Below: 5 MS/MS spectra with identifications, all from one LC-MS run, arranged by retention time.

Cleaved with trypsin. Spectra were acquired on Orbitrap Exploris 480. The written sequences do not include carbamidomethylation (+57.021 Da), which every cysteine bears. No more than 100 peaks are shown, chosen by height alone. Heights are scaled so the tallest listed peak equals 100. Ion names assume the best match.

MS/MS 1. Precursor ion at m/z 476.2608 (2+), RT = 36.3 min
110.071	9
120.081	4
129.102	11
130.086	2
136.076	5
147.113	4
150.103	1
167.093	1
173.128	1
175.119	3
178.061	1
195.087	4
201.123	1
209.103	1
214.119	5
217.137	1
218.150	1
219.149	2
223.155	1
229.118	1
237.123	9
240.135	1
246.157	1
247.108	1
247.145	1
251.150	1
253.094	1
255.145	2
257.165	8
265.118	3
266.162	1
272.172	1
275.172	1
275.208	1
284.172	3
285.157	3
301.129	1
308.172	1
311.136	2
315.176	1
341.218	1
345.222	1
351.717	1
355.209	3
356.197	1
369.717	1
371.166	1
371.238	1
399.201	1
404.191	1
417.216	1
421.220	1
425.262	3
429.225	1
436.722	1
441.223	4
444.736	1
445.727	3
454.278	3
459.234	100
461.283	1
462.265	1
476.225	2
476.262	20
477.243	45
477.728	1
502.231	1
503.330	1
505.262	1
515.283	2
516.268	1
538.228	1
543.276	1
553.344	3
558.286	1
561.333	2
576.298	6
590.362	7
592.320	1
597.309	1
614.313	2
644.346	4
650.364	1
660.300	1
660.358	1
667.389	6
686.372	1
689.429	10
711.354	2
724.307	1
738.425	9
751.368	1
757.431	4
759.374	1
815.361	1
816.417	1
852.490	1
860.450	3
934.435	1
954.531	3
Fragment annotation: 175.119 y1, 246.157 y2, 417.216 y4, 644.346 y6, 757.431 y7, 195.087 b2, 308.172 b3, 592.320 b6, 167.093 a2, 476.262 p++, 110.071 H immonium
Interpretation: GHINLGNAR
Reliability: 90%
Modifications: none
Molecular formula: C39H66N16O12
Matched intensity: 13%
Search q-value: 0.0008

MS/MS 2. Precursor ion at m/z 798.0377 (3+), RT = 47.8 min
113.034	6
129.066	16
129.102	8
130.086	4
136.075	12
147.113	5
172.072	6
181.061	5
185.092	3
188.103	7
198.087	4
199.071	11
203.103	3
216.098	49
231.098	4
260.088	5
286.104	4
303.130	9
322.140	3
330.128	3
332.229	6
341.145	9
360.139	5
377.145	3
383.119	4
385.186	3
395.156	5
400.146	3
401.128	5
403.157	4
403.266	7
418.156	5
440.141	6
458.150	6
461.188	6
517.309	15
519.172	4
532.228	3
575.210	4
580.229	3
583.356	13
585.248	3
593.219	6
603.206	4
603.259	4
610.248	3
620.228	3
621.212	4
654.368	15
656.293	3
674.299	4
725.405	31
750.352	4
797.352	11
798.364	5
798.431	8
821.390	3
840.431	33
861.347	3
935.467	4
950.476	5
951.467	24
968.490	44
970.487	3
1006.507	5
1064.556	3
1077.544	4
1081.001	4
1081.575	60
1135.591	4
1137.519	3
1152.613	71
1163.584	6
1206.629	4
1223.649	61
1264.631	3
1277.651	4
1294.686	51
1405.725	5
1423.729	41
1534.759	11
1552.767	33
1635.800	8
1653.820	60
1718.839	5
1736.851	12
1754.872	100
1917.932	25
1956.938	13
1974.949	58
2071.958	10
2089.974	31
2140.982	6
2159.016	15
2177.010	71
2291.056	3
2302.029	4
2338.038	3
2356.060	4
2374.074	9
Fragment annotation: 147.113 y1, 332.229 y3, 403.266 y4, 517.309 y5, 654.368 y6, 725.405 y7, 840.431 y8, 968.490 y9, 1081.575 y10, 1152.613 y11, 1223.649 y12, 1294.686 y13, 1423.729 y14, 1552.767 y15, 1653.820 y16, 1754.872 y17, 1917.932 y18, 1974.949 y19, 2089.974 y20, 2177.010 y21, 2291.056 y22, 216.098 b2, 303.130 b3, 418.156 b4, 129.102 y1-H2O, 130.086 y1-NH3, 950.476 y9-H2O, 951.467 y9-NH3, 1064.556 y10-NH3, 1135.591 y11-NH3, 1206.629 y12-NH3, 1277.651 y13-NH3, 1405.725 y14-H2O, 1534.759 y15-H2O, 1635.800 y16-H2O, 1736.851 y17-H2O, 1956.938 y19-H2O, 2071.958 y20-H2O, 2159.016 y21-H2O, 1137.519 y22-NH3++, 198.087 b2-H2O, 199.071 b2-NH3, 286.104 b3-NH3, 400.146 b4-H2O, 401.128 b4-NH3, 458.150 b5-NH3, 620.228 b6-H2O, 621.212 b6-NH3, 188.103 a2, 129.066 internal-AG, 185.092 internal-TT-H2O, 203.103 internal-TT, 231.098 internal-TE, 260.088 internal-SDG, 322.140 internal-GYT, 330.128 internal-EEA, 360.139 internal-TEE, 461.188 internal-TTEE, 136.075 Y immonium
Interpretation: TNSDGYTTEEAAALQDAHNAGKK
Reliability: 99%
Modifications: none
Molecular formula: C98H154N30O40
Matched intensity: 85%
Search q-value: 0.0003

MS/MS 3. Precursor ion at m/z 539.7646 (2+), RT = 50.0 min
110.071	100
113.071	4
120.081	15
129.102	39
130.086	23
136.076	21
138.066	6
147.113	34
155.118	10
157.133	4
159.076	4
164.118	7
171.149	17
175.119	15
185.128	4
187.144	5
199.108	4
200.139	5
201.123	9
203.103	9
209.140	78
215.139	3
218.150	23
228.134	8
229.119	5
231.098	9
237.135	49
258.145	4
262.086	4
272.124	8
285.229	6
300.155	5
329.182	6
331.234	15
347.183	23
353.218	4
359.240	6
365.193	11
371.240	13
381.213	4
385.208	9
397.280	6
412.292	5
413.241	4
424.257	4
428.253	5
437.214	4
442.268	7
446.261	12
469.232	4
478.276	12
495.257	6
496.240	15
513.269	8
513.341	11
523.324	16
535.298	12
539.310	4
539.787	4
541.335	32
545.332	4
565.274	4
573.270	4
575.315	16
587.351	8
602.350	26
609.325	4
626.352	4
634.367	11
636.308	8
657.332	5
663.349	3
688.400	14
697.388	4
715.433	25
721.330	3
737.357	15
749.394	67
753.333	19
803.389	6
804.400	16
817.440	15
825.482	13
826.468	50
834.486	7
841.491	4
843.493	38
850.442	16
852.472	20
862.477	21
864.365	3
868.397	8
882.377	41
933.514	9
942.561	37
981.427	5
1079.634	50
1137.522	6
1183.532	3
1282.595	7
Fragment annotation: 175.119 y1, 359.240 y3, 575.315 y5, 688.400 y6, 817.440 y7, 262.086 b2
Interpretation: NM[+15.9949]EITDALR
Reliability: 90%
Modifications: oxidation on M2
Molecular formula: C43H75N13O17S
Matched intensity: 5%
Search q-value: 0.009
Likely co-fragmented peptide: VVEGMQFDR (2+, m/z 540.76): 385.208 b4, 437.214 y3, 565.274 y4, 753.333 y6, 882.377 y7

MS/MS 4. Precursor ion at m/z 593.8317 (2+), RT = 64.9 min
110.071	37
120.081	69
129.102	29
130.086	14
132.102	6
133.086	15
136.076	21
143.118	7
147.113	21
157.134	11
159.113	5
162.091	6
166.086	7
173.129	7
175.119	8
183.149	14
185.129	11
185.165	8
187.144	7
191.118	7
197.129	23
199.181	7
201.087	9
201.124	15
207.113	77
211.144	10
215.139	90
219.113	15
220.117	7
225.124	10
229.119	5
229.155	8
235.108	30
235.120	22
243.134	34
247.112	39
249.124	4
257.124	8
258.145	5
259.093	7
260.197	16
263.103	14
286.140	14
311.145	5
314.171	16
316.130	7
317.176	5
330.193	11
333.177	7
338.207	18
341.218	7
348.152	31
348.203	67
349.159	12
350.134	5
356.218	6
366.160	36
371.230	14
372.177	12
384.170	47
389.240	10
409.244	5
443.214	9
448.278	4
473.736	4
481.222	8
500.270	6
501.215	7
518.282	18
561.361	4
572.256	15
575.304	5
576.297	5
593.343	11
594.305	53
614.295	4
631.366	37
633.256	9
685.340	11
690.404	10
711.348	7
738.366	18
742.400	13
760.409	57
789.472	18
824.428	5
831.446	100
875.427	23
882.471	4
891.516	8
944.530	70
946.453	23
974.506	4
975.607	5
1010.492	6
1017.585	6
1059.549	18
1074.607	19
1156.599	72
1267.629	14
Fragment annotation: 147.113 y1, 260.197 y2, 389.240 y3, 518.282 y4, 631.366 y5, 760.409 y6, 831.446 y7, 944.530 y8, 243.134 b2, 356.218 b3, 129.102 y1-H2O, 130.086 y1-NH3, 371.230 y3-H2O, 500.270 y4-H2O, 742.400 y6-H2O, 225.124 b2-H2O, 338.207 b3-H2O, 409.244 b4-H2O, 215.139 a2, 314.171 internal-LAE, 372.177 internal-EIE, 443.214 internal-AEIE
Interpretation: EILAEIEELK
Reliability: 99%
Modifications: none
Molecular formula: C53H91N11O19
Matched intensity: 33%
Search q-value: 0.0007
Likely co-fragmented peptide: SFDFEPLAHYEIGEK (3+, m/z 594.62): 235.108 b2, 333.177 y3, 350.134 b3, 575.304 y5, 738.366 y6, 875.427 y7, 1059.549 y9, 1156.599 y10

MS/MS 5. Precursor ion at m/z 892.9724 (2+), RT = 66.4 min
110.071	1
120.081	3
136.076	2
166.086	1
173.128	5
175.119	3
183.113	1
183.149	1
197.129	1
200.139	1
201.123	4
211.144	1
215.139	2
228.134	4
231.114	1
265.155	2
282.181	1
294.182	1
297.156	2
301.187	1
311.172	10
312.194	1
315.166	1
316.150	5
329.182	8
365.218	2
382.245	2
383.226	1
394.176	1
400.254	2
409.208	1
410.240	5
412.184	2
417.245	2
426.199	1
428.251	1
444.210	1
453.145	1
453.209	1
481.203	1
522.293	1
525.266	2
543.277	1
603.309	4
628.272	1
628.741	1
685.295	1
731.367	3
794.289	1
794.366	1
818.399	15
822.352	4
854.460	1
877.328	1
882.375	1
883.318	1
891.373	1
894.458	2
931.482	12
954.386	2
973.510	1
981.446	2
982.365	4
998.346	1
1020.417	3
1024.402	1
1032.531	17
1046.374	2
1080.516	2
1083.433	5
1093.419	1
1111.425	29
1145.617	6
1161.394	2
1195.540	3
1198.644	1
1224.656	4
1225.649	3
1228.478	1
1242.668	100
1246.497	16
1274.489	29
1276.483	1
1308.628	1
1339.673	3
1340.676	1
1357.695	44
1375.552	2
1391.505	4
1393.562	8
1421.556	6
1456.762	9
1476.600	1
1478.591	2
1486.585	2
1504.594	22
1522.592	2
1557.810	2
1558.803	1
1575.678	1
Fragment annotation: 175.119 y1, 417.245 y3, 603.309 y5, 731.367 y6, 818.399 y7, 931.482 y8, 1032.531 y9, 1145.617 y10, 1242.668 y11, 1357.695 y12, 1456.762 y13, 1557.810 y14, 228.134 b3, 329.182 b4, 428.251 b5, 543.277 b6, 854.460 b9, 1224.656 y11-H2O, 1339.673 y12-H2O, 311.172 b4-H2O, 410.240 b5-H2O, 525.266 b6-H2O, 200.139 a3, 301.187 a4, 400.254 a5, 173.128 internal-TV-CO, 183.113 internal-TV-H2O, 183.149 internal-PL-CO, 197.129 internal-IT-H2O, 201.123 internal-TV, 211.144 internal-PL, 215.139 internal-IT, 294.182 internal-PLT-H2O, 312.194 internal-PLT, 316.150 internal-TVD, 1340.676 y12-H2O isotope, 1558.803 y14 isotope
Interpretation: GGITVDPLTLSQGELER
Reliability: 99%
Modifications: none
Molecular formula: C76H129N21O28
Matched intensity: 58%
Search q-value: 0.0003